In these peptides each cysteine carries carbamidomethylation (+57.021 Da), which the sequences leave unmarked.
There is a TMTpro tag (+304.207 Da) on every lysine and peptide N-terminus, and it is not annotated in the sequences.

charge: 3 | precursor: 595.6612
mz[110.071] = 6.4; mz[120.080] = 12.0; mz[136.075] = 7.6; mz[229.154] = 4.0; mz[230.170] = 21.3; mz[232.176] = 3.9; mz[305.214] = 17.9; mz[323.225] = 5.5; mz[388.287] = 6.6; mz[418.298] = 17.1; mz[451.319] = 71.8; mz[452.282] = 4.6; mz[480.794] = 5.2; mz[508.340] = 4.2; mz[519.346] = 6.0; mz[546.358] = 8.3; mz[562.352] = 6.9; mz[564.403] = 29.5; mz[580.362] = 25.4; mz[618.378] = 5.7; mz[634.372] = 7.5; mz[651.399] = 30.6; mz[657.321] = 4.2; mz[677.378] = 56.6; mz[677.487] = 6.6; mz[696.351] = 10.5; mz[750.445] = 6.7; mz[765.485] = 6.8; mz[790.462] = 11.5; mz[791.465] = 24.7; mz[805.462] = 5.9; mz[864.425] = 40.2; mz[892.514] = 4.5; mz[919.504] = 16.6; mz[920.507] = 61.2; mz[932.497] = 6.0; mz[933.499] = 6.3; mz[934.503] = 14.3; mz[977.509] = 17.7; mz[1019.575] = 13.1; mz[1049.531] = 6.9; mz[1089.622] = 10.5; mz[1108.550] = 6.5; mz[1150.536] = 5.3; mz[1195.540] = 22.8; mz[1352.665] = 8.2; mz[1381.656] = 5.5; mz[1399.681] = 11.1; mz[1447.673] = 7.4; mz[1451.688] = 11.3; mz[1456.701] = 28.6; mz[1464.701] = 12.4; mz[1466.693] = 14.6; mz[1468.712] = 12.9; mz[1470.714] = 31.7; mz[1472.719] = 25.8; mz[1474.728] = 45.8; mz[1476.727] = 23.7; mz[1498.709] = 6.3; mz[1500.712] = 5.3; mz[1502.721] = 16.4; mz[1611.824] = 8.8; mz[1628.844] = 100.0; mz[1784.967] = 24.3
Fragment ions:
451.319  y1
564.403  y2
677.487  y3
1089.622  y6
452.282  b1
696.351  b3
1784.967  precursor
120.080  imm F
305.214  cleaved tag
Candidates, best first:
  FEDENFILK with a sodium ion in place of a proton (+21.982 Da); the site is not settled, weak, 40%
  anything else, weak, 60%
Measured neutral mass: 1783.962 Da

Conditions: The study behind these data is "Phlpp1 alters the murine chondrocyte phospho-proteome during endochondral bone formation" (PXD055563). Biological source: Mus musculus. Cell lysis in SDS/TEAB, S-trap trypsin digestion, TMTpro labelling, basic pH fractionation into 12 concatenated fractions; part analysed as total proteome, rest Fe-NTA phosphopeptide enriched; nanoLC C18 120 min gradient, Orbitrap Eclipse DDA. Recorded for this sample: material: chondrocytes; extract: total protein (unenriched); fraction: 02. Protein cleavage by trypsin.